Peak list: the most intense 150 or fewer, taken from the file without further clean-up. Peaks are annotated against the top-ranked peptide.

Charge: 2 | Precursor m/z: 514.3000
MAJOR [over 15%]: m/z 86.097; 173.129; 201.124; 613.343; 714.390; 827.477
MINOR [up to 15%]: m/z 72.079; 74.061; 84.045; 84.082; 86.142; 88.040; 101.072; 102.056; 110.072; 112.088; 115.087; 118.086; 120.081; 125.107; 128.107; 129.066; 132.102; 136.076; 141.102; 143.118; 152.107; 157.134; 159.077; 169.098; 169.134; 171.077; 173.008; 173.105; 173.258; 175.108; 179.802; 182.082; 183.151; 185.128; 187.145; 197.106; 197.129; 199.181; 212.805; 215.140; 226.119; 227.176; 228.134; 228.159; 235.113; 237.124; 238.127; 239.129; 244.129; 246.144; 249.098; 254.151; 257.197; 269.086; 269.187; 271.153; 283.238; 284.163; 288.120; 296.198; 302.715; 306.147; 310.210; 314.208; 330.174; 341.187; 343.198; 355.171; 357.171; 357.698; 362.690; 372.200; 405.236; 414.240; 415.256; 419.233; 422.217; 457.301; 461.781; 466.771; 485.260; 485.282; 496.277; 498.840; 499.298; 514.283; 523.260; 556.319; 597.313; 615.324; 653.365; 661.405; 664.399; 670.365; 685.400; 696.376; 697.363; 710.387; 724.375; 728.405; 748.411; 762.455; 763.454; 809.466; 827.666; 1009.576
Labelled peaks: y1 +V = 118.086; y2 +G = 175.108; y3 +A = 246.144; y4 +P = 343.198; y5 +R = 499.298; y6 +G = 556.319; y7 +G = 613.343; y8 +T = 714.390; y8++ = 357.698; y9 +L = 827.477; y9++ = 414.240; b2 +SL = 201.124; b3 +L = 314.208; b4 +T = 415.256; b7 +GGR = 685.400; y3-H2O = 228.134; y8-H2O = 696.376; y8-NH3 = 697.363; y9-H2O = 809.466; y9-H2O++ = 405.236; y10-H2O++ = 461.781; b3-H2O = 296.198; a2 = 173.129; internal-AG-CO = 101.072; internal-AG = 129.066; internal-PA-CO = 141.102; internal-TG = 159.077; internal-PA = 169.098; internal-LT-CO = 187.145; internal-LT-H2O = 197.129; internal-LL-CO = 199.181; internal-LT = 215.140; internal-PAG = 226.119; internal-LL = 227.176; internal-GGR = 271.153; internal-TGGR = 372.200; imm(T) = 74.061; imm(L/I) = 86.097; imm(R-NH3) = 112.088
Ranked matches:
* SLLTGGRPAGV, probability 99%
Mods: none
Explained intensity: 79%
Backbone bonds with an ion: 9 of 10
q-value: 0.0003
Source protein: H2.0-like homeobox protein (HLX, Q14774)
Protein positions: 201-211
Species: Homo sapiens
Order not shown by the fragments: S1-L2

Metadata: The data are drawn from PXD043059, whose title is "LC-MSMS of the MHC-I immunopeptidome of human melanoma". The sample comes from Homo sapiens. Experimental condition: extract: MHC class I immunoprecipitated peptides. No digest: the peptides were measured without adding a protease. Instrument of acquisition: orbitrap.